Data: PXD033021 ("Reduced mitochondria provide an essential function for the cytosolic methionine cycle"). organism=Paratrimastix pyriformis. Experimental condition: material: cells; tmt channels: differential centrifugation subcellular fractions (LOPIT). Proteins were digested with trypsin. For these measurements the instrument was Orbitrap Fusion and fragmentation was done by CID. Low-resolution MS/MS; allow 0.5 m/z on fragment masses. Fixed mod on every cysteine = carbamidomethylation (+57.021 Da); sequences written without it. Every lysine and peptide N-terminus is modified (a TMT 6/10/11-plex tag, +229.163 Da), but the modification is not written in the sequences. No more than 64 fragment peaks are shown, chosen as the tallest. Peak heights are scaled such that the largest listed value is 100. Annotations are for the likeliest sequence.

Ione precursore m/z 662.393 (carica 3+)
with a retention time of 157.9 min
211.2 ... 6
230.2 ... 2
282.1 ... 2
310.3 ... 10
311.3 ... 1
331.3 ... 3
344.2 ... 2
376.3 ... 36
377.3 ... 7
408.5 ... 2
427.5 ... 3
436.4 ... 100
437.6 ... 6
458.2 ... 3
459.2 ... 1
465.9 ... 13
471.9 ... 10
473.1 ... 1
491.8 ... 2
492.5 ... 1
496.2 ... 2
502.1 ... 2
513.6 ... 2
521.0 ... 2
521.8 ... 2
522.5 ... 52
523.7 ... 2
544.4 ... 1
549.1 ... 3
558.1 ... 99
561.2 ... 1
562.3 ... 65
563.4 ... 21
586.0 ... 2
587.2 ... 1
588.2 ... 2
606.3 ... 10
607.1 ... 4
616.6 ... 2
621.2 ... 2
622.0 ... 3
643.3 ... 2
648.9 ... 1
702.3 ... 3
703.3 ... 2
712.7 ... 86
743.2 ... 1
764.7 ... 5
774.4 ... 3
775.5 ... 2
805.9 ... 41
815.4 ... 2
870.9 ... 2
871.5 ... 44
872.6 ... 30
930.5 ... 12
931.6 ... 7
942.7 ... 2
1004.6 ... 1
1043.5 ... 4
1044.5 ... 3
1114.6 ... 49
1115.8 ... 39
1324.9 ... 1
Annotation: y3^2+ = 331.3; b1 = 344.2; y1 = 376.3; y1 iso1 = 377.3; y5^2+ = 436.4; b6^2+ = 465.9; y6^2+ = 471.9; b7^2+ = 522.5; b8^2+ = 558.1; y2 = 562.3; y2 iso1 = 563.4; y8^2+ = 586.0; b3 = 588.2; b9^2+ = 606.3; b4 = 702.3; b4 iso1 = 703.3; b11^2+ = 712.7; y4 = 774.4; y4 iso1 = 775.5; b12^2+ = 805.9; y5 = 871.5; y5 iso1 = 872.6; b6 = 930.5; b6 iso1 = 931.6; b7 = 1043.5; b7 iso1 = 1044.5; b8 = 1114.6; b8 iso1 = 1115.8
Putative IDs:
1. NPFNLDLAPIVWK: 0.99
Chemical formula: C90[13C]8H151N19[15N]2O22; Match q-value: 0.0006; Protein: E3 ubiquitin-protein ligase HERC2 (PAPYR_6903, A0ABQ8UH86); Termini: one end was not made by the enzyme; Residues whose order the peaks leave open: P2-F3